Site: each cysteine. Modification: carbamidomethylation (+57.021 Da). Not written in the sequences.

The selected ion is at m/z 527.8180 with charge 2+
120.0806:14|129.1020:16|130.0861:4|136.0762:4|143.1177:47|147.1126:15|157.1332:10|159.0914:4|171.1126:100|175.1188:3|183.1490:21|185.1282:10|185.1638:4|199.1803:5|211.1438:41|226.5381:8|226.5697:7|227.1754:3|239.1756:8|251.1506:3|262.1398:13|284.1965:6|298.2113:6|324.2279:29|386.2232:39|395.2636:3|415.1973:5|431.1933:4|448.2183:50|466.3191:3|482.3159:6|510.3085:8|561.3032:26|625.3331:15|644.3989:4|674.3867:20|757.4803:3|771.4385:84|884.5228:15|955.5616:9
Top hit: VALPLIWDK
Match probability: 0.99
Mods: none
Formula: C52H83N11O12
Monoisotopic mass: 1053.6223 Da
Mass error: -0.8 ppm
Bond coverage: 8 of 8
Source protein: Membrane protein insertase YidC (yidC, H9UCU1)
Protein positions: 143-151
Protein's organism: Fervidobacterium pennivorans
Neutral mass: 1053.621 Da
Order not shown by the fragments: none
Ion assignments: 147.1126 -> y_1, 262.1398 -> y_2, 448.2183 -> y_3, 561.3032 -> y_4, 674.3867 -> y_5, 771.4385 -> y_6, 386.2232 -> y_6 2+, 884.5228 -> y_7, 955.5616 -> y_8, 171.1126 -> b_2, 284.1965 -> b_3, 129.1020 -> y_1-H2O, 130.0861 -> y_1-NH3, 431.1933 -> y_3-NH3, 143.1177 -> a_2, 157.1332 -> int AL-CO, 183.1490 -> int LP-CO, 185.1282 -> int AL, 199.1803 -> int LI-CO, 211.1438 -> int LP, 227.1754 -> int LI, 324.2279 -> int LPL, 395.2636 -> int ALPL, 415.1973 -> int IWD, 510.3085 -> int PLIW, 625.3331 -> int PLIWD, 159.0914 -> imm(W)

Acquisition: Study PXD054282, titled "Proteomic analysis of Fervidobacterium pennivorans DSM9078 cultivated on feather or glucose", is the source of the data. Organism: Fervidobacterium pennivorans DSM 9078. Experimental condition: strain: DSM 9078; genome: CP003260. Protease: trypsin. Mass spectrometer used: Orbitrap Exploris 480.